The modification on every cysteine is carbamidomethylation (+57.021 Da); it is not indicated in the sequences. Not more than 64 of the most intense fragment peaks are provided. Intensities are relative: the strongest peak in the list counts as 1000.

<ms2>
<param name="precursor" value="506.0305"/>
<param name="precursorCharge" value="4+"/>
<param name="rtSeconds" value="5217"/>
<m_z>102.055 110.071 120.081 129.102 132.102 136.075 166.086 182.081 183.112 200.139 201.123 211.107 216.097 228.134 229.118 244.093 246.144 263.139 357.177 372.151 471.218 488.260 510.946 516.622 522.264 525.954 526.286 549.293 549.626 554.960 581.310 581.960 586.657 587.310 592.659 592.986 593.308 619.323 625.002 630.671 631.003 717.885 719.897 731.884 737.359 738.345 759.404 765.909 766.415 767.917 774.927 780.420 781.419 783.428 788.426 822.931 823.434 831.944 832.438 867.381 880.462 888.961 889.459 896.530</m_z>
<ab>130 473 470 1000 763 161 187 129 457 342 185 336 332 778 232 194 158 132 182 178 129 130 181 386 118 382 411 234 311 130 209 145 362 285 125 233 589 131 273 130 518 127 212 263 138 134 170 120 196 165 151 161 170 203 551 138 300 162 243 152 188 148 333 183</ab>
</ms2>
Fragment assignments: 132.102 y1+, 246.144 y2+, 228.134 b2+, 357.177 b3+, 783.428 b7+, 719.897 b13++, 788.426 b14++, 525.954 b14+++, 592.659 b16+++, 630.671 b17+++, 229.118 y2-NH3+, 737.359 y7-H2O+, 738.345 y7-NH3+, 211.107 b2-NH3+, 766.415 b7-NH3+, 200.139 a2+, 372.151 int(NEQ), 471.218 int(NEQV), 102.055 imm(E), 110.071 imm(H), 526.286 b14+++ isotope
Ranked matches:
- LNEQVKAIKELGDHVTNL - 90%
Modifications: none | Formula: C88H149N25O29 | Intensity explained: 37% | Bonds covered: 7 of 17 | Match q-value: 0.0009 | From protein: Ferritin heavy chain (FTH1, P02794) | Location: 139-156 | Measured neutral mass: 2020.093 Da

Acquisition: Material from Homo sapiens was analysed. Recorded for this sample: material: prefrontal cortex, sarkosyl-insoluble filament extract; clinical group: FTLD-TDP type C; extract: sarkosyl-insoluble, chymotrypsin digest; fraction: 2. The proteins had been digested by chymotrypsin. Precursors were fragmented using HCD; instrument: Q Exactive Plus.